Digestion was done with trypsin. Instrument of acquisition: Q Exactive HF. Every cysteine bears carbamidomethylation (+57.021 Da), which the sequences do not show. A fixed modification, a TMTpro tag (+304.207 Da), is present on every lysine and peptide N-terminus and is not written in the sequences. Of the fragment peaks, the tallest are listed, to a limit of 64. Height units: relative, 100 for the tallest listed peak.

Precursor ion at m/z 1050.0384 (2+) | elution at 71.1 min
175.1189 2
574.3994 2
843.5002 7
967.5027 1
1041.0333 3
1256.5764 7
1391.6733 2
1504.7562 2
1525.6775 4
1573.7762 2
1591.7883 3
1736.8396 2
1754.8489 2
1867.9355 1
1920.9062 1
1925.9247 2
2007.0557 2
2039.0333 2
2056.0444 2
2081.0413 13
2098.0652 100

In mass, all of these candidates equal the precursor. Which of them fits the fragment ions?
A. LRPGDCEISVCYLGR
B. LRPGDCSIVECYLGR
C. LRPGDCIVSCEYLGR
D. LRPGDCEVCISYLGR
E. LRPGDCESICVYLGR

Candidate D, LRPGDCEVCISYLGR.

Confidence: 0.99
Interpreted peaks: 175.1189 = y1, 574.3994 = b2, 843.5002 = b5, 967.5027 = y8, 1041.0333 = p-H2O++, 1256.5764 = y10, 1391.6733 = b9, 1504.7562 = b10, 1525.6775 = y13, 1573.7762 = b11-H2O, 1591.7883 = b11, 1736.8396 = b12-H2O, 1754.8489 = b12, 1867.9355 = b13